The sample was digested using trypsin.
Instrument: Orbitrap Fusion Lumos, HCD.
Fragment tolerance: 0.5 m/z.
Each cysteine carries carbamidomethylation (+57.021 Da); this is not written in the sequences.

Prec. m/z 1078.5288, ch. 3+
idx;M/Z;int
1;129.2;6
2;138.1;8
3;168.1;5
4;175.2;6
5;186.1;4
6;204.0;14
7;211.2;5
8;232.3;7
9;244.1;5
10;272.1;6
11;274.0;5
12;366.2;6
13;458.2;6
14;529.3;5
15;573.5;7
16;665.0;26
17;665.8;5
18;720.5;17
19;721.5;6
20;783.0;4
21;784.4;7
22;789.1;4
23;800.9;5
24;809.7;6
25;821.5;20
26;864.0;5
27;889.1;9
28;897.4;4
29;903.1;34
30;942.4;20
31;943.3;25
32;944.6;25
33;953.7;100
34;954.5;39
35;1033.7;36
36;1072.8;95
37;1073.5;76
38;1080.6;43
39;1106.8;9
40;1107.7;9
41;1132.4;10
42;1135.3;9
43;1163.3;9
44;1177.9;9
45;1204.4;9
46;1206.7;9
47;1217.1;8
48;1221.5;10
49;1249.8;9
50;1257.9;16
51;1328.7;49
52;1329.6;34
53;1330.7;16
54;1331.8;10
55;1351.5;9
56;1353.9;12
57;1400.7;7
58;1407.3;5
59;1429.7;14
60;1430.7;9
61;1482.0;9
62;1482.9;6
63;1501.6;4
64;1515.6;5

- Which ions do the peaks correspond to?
  y1 +R 175.2, y2 +G 232.3, y4 +PE 458.2, y5 +A 529.3, y12 1328.7, y12^2 665.0, y13 +T 1429.7, y17^2 942.4, y22^2 1257.9, y26^2 1482.0, b2 +RD 272.1, b5 +TSL 573.5, b6 +F 720.5, b10 1221.5, b14^2 821.5, b15^2 +Y 903.1, b16^2 +T 953.7, b26^2 1501.6, b16-H2O^2 944.6, a1 129.2, a2 244.1, parent-H2O^3 1072.8, b6+i 721.5, y12+i 1329.6, y13+i 1430.7

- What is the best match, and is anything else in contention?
    RDTSLFPFEKEGPHYTPPISNYQAPEGR	99%

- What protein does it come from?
  Large ribosomal subunit protein mL40 (Mrpl40, Q9Z2Q5), residues 164 to 191.

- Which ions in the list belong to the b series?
  b2, b5, b6, b10, b14, b15, b16 and b26.